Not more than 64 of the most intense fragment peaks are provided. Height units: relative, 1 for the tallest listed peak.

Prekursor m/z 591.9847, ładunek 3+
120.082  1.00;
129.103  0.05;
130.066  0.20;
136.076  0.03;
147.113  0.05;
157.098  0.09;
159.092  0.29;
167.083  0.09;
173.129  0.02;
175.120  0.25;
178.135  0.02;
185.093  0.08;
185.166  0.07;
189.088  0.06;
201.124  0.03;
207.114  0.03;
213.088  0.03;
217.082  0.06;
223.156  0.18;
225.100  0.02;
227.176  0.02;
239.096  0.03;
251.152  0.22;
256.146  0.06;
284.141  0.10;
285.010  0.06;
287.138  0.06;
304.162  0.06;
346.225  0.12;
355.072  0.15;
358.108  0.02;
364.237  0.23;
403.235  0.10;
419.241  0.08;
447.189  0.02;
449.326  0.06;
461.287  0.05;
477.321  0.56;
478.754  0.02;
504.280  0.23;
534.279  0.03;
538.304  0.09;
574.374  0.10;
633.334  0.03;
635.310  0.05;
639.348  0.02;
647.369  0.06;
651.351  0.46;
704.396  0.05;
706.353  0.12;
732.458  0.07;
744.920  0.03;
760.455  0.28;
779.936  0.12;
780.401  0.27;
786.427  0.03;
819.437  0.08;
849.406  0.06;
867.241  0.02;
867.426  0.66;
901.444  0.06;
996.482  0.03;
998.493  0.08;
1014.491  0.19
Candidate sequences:
1. HIILPWFSEFTVER: 99%
PTMs: none; Calculated monoisotopic mass: 1772.9250 Da; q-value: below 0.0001; Observed mass: 1772.932 Da; Residues whose order the peaks leave open: H1-I2
Peak annotations:
120.082  1.00 imm(F);
129.103  0.05 ?;
130.066  0.20 ?;
136.076  0.03 ?;
147.113  0.05 ?;
157.098  0.09 ?;
159.092  0.29 imm(W);
167.083  0.09 ?;
173.129  0.02 int. TV-CO;
175.120  0.25 y(1);
178.135  0.02 ?;
185.093  0.08 ?;
185.166  0.07 ?;
189.088  0.06 int. SE-CO;
201.124  0.03 int. TV;
207.114  0.03 ?;
213.088  0.03 ?;
217.082  0.06 int. SE;
223.156  0.18 a(2);
225.100  0.02 ?;
227.176  0.02 int. II;
239.096  0.03 ?;
251.152  0.22 b(2);
256.146  0.06 int. PW-CO;
284.141  0.10 int. PW;
285.010  0.06 ?;
287.138  0.06 y(2)-NH3;
304.162  0.06 y(2);
346.225  0.12 b(3)-H2O;
355.072  0.15 ?;
358.108  0.02 ?;
364.237  0.23 b(3);
403.235  0.10 y(3);
419.241  0.08 ?;
447.189  0.02 ?;
449.326  0.06 a(4);
461.287  0.05 ?;
477.321  0.56 b(4);
478.754  0.02 ?;
504.280  0.23 y(4);
534.279  0.03 ?;
538.304  0.09 ?;
574.374  0.10 b(5);
633.334  0.03 y(5)-H2O;
635.310  0.05 ?;
639.348  0.02 ?;
647.369  0.06 ?;
651.351  0.46 y(5);
704.396  0.05 ?;
706.353  0.12 ?;
732.458  0.07 a(6);
744.920  0.03 ?;
760.455  0.28 b(6);
779.936  0.12 ?;
780.401  0.27 y(6);
786.427  0.03 ?;
819.437  0.08 ?;
849.406  0.06 ?;
867.241  0.02 ?;
867.426  0.66 y(7);
901.444  0.06 ?;
996.482  0.03 y(8)-H2O;
998.493  0.08 ?;
1014.491  0.19 y(8)

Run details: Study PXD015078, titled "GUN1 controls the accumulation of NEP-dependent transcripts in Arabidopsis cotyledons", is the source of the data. Sample origin: Arabidopsis thaliana. Sample details: strain: Col-0; genotype: wild type; material: seedlings (cotyledons); treatment: lincomycin; time: 6 days after sowing; extract: soluble protein fraction. Digestion enzyme: trypsin. Recorded on Q Exactive.